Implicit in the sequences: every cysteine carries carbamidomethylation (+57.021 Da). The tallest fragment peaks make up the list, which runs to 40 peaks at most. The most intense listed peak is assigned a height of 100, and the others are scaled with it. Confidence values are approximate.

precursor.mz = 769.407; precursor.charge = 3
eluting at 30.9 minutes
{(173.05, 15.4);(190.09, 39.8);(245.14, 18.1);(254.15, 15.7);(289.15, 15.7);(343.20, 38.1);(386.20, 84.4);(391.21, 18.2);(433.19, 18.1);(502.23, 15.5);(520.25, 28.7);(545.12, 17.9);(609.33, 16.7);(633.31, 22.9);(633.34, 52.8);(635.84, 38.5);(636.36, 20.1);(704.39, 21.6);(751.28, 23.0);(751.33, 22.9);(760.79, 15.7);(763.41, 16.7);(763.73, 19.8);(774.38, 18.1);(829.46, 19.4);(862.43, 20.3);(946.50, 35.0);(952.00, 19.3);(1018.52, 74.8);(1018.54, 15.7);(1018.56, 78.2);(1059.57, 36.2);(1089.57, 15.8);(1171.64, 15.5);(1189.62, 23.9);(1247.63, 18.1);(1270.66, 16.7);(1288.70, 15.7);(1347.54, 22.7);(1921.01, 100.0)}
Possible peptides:
1. TAAFEIVDVLGTAPDVHALPVGN, 90%
Elemental formula: C104H164N26O33
Cleavages seen: 8 of 22
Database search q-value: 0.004
Cleavage: one end was not made by the enzyme
Order taken from the database: T1-I6, V7-V9, G11-T12, P14-L19, G22-N23
Explained peaks:
b19: 1921.01
y4: 386.20
PDVHAL internal: 633.34
y2: 190.09
LGTA internal: 343.20
b10: 1059.57
b9: 946.50
PDVHA internal: 520.25
b6: 633.31
precursor-NH3+++: 763.73
b19-H2O++: 952.00
y13: 1247.63
precursor-H2O+++: 763.41
b13-H2O: 1270.66
y11: 1089.57
y3: 289.15
y10: 1018.54
b13: 1288.70
b5-H2O: 502.23

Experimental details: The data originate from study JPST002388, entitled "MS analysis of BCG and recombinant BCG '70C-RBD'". Proteins were proteolysed with trypsin. The mass spectrometer was TripleTOF 5600.